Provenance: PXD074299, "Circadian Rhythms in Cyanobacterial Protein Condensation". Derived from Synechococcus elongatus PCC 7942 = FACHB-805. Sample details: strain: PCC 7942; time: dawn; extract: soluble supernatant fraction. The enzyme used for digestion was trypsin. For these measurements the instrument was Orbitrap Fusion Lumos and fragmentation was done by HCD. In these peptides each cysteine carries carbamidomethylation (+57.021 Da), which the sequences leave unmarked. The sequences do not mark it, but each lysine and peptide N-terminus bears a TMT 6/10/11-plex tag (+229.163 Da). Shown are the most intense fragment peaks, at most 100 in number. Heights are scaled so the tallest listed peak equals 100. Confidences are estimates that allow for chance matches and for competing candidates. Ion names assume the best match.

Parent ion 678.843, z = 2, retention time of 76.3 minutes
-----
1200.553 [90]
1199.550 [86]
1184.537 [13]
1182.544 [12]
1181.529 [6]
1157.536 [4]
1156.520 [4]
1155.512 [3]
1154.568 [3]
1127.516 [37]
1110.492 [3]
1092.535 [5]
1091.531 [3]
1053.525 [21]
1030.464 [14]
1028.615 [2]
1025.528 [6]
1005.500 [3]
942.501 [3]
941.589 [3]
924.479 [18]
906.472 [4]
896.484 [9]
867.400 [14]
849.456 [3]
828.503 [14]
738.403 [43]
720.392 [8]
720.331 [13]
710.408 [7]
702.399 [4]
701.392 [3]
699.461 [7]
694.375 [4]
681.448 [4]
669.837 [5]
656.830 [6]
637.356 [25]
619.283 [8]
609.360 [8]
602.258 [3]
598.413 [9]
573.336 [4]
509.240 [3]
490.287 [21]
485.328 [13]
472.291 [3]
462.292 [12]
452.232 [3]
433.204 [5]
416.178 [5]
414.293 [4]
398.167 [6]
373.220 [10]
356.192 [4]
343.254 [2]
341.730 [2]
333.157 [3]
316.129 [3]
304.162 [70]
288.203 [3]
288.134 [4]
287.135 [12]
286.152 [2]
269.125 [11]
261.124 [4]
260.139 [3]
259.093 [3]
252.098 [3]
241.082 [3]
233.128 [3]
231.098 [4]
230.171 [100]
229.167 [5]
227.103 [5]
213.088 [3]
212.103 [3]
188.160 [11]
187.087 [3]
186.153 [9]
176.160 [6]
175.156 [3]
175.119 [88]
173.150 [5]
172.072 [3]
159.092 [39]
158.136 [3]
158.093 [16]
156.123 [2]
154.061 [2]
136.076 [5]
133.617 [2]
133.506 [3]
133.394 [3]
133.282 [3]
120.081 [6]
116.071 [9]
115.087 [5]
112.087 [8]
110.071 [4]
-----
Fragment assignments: imm R-NH3 (112.087), imm F (120.081), imm Y (136.076), y_1-NH3 (158.093), imm W (159.092), y_1 (175.119), intact tag (230.171), int. EE-CO (231.098), int. EE-H2O (241.082), int. EE (259.093), int. TW-CO (260.139), y_2-H2O (286.152), y_2-NH3 (287.135), int. TW (288.134), y_2 (304.162), int. WE (316.129), y_3-NH3 (416.178), y_3 (433.204), a_2 (462.292), b_2 (490.287), y_4-NH3 (602.258), a_3 (609.360), y_4 (619.283), b_3 (637.356), parent-H2O^2+ (669.837), a_4 (710.408), y_5 (720.331), b_4-H2O (720.392), b_4 (738.403), y_6 (867.400), a_5 (896.484), b_5-H2O (906.472), b_5 (924.479), a_6 (1025.528), y_7 (1030.464), b_6 (1053.525)
Match: PYFTWEER [very high, 99%]
Modified residues: only the fixed ones
Chemical formula: C62[13C]4H90N13[15N]O17
Bond coverage: 7 of 7
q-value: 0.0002
Protein match: Uncharacterized protein (Synpcc7942_2447, Q31KE2)
Protein's organism: Synechococcus elongatus
Neutral mass: 1355.671 Da
Likely interfering peptide: LAALTEISSSEQTVPTR, charge 3, m/z 678.04; its peaks: y_3 (373.220), b_2 (414.293), y_4 (472.291), b_3 (485.328), y_5 (573.336), b_4 (598.413), b_5 (699.461), y_6 (701.392), b_6 (828.503), b_7 (941.589), b_8 (1028.615), y_10 (1091.531)